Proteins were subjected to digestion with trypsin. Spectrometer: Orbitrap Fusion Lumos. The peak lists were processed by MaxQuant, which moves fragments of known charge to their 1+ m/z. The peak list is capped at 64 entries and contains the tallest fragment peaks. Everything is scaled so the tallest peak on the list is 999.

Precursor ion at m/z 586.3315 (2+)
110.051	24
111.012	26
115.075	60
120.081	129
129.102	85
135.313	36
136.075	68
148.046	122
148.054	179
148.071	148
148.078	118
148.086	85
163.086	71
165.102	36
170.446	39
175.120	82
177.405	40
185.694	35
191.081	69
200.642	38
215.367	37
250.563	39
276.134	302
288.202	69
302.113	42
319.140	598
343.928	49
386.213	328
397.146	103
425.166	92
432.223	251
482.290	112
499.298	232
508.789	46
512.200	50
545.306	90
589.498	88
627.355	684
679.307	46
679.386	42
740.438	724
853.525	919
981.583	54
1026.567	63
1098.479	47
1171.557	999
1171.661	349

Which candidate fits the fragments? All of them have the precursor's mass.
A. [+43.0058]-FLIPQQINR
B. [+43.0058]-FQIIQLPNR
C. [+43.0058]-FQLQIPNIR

B, that is, [+43.0058]-FQIIQLPNR.

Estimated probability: 85%
Explained peaks: 120.081 (immonium F), 163.086 (a1), 175.120 (y1), 191.081 (b1), 302.113 (b2-NH3), 319.140 (b2), 386.213 (y3), 432.223 (b3), 499.298 (y4), 545.306 (b4), 627.355 (y5), 740.438 (y6), 853.525 (y7), 981.583 (y8), 1171.661 (parent)